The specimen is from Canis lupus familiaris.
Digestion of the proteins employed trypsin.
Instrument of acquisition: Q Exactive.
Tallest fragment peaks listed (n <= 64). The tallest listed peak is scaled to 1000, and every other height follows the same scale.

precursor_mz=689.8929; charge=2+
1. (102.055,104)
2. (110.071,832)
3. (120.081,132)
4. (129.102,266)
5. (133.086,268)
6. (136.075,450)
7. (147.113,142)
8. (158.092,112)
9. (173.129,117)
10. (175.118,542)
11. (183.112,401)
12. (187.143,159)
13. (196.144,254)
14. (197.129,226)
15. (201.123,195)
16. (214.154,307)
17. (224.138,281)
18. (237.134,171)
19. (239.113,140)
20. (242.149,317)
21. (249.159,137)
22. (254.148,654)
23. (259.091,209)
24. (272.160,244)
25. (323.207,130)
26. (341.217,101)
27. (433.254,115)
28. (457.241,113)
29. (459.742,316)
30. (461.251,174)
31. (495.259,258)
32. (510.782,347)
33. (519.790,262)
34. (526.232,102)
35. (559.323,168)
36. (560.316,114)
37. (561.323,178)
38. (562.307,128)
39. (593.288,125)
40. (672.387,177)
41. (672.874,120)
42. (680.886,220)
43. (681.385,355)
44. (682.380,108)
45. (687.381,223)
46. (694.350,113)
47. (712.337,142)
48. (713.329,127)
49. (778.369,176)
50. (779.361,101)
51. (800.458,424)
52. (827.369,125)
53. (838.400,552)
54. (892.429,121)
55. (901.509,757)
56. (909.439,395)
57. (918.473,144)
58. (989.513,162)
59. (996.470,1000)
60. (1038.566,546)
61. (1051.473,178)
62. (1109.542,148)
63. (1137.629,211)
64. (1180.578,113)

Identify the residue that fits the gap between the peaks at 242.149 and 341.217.
The gap amounts to 99.068; the matching residue is valine (V) at residue mass 99.068.

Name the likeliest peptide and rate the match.
QLVHTLQAALER (confidence 0.99)

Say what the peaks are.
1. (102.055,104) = Imm-E
2. (110.071,832) = Imm-H
3. (120.081,132) = unassigned
4. (129.102,266) = unassigned
5. (133.086,268) = unassigned
6. (136.075,450) = unassigned
7. (147.113,142) = unassigned
8. (158.092,112) = y1-NH3
9. (173.129,117) = unassigned
10. (175.118,542) = y1
11. (183.112,401) = unassigned
12. (187.143,159) = unassigned
13. (196.144,254) = unassigned
14. (197.129,226) = unassigned
15. (201.123,195) = unassigned
16. (214.154,307) = a2
17. (224.138,281) = b2-H2O
18. (237.134,171) = internal-VH
19. (239.113,140) = internal-HT
20. (242.149,317) = b2
21. (249.159,137) = unassigned
22. (254.148,654) = unassigned
23. (259.091,209) = unassigned
24. (272.160,244) = unassigned
25. (323.207,130) = b3-H2O
26. (341.217,101) = b3
27. (433.254,115) = unassigned
28. (457.241,113) = unassigned
29. (459.742,316) = unassigned
30. (461.251,174) = b4-NH3
31. (495.259,258) = unassigned
32. (510.782,347) = y9-H2O++
33. (519.790,262) = y9++
34. (526.232,102) = unassigned
35. (559.323,168) = y5
36. (560.316,114) = y10-H2O++
37. (561.323,178) = b5-H2O
38. (562.307,128) = b5-NH3
39. (593.288,125) = unassigned
40. (672.387,177) = unassigned
41. (672.874,120) = unassigned
42. (680.886,220) = p-H2O++
43. (681.385,355) = p-NH3++
44. (682.380,108) = unassigned
45. (687.381,223) = y6
46. (694.350,113) = unassigned
47. (712.337,142) = unassigned
48. (713.329,127) = unassigned
49. (778.369,176) = unassigned
50. (779.361,101) = unassigned
51. (800.458,424) = y7
52. (827.369,125) = unassigned
53. (838.400,552) = unassigned
54. (892.429,121) = unassigned
55. (901.509,757) = y8
56. (909.439,395) = unassigned
57. (918.473,144) = unassigned
58. (989.513,162) = unassigned
59. (996.470,1000) = unassigned
60. (1038.566,546) = y9
61. (1051.473,178) = unassigned
62. (1109.542,148) = unassigned
63. (1137.629,211) = y10
64. (1180.578,113) = unassigned
Another precursor seems to contribute: LSALSAGSNEYLR, charge 2, m/z 690.86; its peaks: b2 201.123, b3 272.160, y5 694.350, y7 838.400, y8 909.439, y9 996.470